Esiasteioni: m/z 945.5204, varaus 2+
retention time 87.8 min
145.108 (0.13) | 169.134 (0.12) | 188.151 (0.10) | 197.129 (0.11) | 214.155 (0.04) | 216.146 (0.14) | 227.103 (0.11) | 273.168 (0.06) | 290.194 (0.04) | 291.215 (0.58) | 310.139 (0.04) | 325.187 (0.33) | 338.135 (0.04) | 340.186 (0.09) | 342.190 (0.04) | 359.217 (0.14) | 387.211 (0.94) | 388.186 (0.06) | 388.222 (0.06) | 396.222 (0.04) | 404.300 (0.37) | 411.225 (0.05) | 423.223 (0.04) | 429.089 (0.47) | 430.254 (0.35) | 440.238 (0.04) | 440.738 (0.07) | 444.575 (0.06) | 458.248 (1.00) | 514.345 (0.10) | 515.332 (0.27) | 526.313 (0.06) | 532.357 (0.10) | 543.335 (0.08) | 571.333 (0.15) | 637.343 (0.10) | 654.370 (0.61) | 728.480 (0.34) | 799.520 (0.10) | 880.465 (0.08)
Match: [iTRAQ4plex]-AGNALT[Phospho]PELAPVQIK[iTRAQ4plex] [99%]
Formula: C76[13C]6H141N20[15N]2O26P
Theoretical neutral mass: 1889.0267 Da
Mass error: -0.2 ppm
Explained intensity: 85%
Backbone bonds with an ion: 10 of 14
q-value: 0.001
Source protein: TCF3 fusion partner (TFPT, P0C1Z6)
Organism: Homo sapiens
Measured neutral mass: 1889.026 Da
Labelled peaks: intact tag 145.108; internal PV-CO 169.134; a1 188.151; internal PV 197.129; b1 216.146; internal PE 227.103; b2 273.168; y1 291.215; internal PVQ 325.187; internal PEL 340.186; a3 359.217; b3 387.211; internal APVQ 396.222; y2 404.300; internal PELA 411.225; a4 430.254; b4-H2O 440.238; b4 458.248; y3-H2O 514.345; y3-NH3 515.332; y3 532.357; a5 543.335; b5 571.333; b6-H3PO4 654.370; y5 728.480; y6 799.520; b8-H3PO4 880.465

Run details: The origin of the sample is Homo sapiens. Sample conditions: strain: HCT116; material: cells; extract: IMAC phosphopeptide enrichment; itraq mix: metastatic clone (116, 117) and non-metastatic parent clone (114, 115). Cleaved with trypsin. Source instrument: LTQ Orbitrap Velos.